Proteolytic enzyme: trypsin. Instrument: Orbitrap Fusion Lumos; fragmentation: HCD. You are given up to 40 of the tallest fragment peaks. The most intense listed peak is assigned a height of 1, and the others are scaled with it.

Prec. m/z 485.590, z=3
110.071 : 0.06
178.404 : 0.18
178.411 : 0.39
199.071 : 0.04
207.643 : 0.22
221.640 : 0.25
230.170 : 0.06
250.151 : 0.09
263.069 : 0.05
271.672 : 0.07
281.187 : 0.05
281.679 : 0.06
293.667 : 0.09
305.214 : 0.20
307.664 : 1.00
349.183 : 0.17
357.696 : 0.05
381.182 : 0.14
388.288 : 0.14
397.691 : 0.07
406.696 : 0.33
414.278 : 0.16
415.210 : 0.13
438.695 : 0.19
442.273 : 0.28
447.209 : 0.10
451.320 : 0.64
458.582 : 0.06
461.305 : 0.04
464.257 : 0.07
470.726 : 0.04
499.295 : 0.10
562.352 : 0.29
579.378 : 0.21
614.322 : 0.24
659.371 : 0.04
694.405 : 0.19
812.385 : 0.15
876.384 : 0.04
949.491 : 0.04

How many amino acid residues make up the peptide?
Peptide length = 7 residues.

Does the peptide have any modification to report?
Yes, specifically a TMTpro tag on the N-terminus, oxidation on M4 and a TMTpro tag on K7.

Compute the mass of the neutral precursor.
1453.748 Da, from (m/z − 1.00728) × 3.

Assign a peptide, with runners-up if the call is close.
[+304.2071]-HGDM[+15.9949]DQK[+304.2071] (99%)

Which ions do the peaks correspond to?
y(1) 451.32 | y(2) 579.38 | y(3) 694.41 | b(1) 442.27 | b(1)++ 221.64 | b(2) 499.30 | b(2)++ 250.15 | b(3) 614.32 | b(3)++ 307.66 | b(4)++ 381.18 | b(5) 876.38 | b(5)++ 438.70 | y(2)-NH3 562.35 | y(2)-NH3++ 281.68 | y(6)-CH4SO 949.49 | b(5)-CH4SO 812.39 | a(1) 414.28 | prec-CH4SO+++ 464.26 | internal DM[+15.9949] 263.07 | H immonium 110.07 | whole tag 305.21

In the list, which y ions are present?
y1, y2 and y3.

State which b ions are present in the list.
b1, b2, b3, b4 and b5.

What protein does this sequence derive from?
Eukaryotic initiation factor 4A-I (EIF4A1, P60842), residues 303 to 309; it is shared, with other genes numbering 1.